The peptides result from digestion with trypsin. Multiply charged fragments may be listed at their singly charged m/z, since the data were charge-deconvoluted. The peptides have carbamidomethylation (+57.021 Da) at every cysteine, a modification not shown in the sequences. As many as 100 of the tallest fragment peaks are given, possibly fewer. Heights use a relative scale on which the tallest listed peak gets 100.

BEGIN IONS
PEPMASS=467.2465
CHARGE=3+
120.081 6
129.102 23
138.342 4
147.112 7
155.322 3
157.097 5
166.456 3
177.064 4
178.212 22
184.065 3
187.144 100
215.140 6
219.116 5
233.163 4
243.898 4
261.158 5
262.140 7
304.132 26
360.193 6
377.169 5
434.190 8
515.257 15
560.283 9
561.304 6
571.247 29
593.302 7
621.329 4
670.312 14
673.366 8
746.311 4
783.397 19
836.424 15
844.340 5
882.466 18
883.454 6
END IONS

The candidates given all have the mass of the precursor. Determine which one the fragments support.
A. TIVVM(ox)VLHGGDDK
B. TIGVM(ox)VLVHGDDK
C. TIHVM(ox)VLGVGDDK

Best fit: B
Matched b and y ions: 6 for A, 11 for B and 6 for C.

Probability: 99%
Assignments:
- y1-H2O, 129.102
- y1, 147.112
- int. GV, 157.097
- a2, 187.144
- b2, 215.140
- y2, 262.140
- int. GVM(ox), 304.132
- int. M(ox)VL, 360.193
- y3, 377.169
- y4, 434.190
- y9 2+, 515.257
- y11-CH4SO 2+, 561.304
- y5, 571.247
- y11 2+, 593.302
- y6, 670.312
- y7, 783.397
- y8, 882.466